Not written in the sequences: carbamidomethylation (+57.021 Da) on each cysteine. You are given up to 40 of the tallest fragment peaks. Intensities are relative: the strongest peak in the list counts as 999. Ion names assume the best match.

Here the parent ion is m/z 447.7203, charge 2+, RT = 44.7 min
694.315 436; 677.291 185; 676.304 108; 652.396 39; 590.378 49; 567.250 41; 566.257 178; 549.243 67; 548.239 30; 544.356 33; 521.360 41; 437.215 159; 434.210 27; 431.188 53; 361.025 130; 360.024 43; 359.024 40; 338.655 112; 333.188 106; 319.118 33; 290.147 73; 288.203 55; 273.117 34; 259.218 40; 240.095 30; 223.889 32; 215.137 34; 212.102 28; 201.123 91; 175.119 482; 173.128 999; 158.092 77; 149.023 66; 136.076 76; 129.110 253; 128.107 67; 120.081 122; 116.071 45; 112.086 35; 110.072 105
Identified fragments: 112.09 [immonium R-NH3], 120.08 [immonium F], 158.09 [y1-NH3], 173.13 [a2], 175.12 [y1], 201.12 [b2], 273.12 [y2-NH3], 290.15 [y2], 338.66 [y5-H2O^2], 437.22 [y3], 566.26 [y4], 676.30 [y5-H2O], 677.29 [y5-NH3], 694.32 [y5]
Likeliest peptide: SIQEFDR (confidence 99%)
Theoretical neutral mass: 893.4243 Da
Precursor error: +2.0 ppm
Intensity explained: 66%
Protein match: Actin-binding LIM protein 1 (ABLIM1, O14639)
Order not fixed by the main ion series: S1-I2

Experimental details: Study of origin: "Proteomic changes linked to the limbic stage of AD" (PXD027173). Sample from Homo sapiens. Experimental condition: material: brain tissue, entorhinal cortex; clinical group: Alzheimer's disease (Braak stage III-IV); extract: NAS-d3 chemical acetylation, unenriched peptides (global proteome and acetylome). Proteolysis was carried out with trypsin. Run on Q Exactive HF, fragmented with HCD.